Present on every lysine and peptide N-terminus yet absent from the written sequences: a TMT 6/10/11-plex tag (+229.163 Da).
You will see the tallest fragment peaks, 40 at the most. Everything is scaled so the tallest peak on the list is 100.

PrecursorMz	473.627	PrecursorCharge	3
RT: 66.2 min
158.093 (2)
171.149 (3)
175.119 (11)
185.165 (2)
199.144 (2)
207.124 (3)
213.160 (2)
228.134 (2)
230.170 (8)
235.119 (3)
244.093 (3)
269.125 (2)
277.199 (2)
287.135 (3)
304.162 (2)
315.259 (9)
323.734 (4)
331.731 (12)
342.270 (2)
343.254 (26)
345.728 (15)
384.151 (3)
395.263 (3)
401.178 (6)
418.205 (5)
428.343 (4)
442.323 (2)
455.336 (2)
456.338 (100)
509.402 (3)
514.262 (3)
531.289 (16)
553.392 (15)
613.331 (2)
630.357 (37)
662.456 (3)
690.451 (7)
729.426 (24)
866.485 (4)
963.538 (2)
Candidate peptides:
- ILPHVVLNER (confident)
PTMs: only the fixed ones; Elemental formula: C62[13C]4H112N17[15N]O16; Theoretical neutral mass: 1417.8608 Da; Explained intensity: 91%; Bond coverage: 9 of 9; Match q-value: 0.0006; Source protein: Protein clueless (clu, A1ZAB5); Residues the ladder does not order: none
Labelled peaks:
175.119,y1
304.162,y2
418.205,y3
531.289,y4
630.357,y5
729.426,y6
866.485,y7
963.538,y8
343.254,b1
456.338,b2
553.392,b3
690.451,b4
345.728,b4²⁺
395.263,b5²⁺
158.093,y1-NH3
287.135,y2-NH3
401.178,y3-NH3
514.262,y4-NH3
613.331,y5-NH3
315.259,a1
428.343,a2
662.456,a4
171.149,int VV-CO
185.165,int VL-CO
199.144,int VV
207.124,int PH-CO
213.160,int VL
228.134,int LN
235.119,int PH
244.093,int NE
230.170,cleaved tag

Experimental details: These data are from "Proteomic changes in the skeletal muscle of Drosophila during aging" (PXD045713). Sample source (organism): Drosophila melanogaster. Recorded for this sample: run type: fraction series; strain: w1118; material: thorax (skeletal muscle), male; mixed conditions: age 1 week and 8 weeks; fraction: 7. Protein digestion was performed with trypsin. Data were collected with HCD fragmentation on Orbitrap Fusion.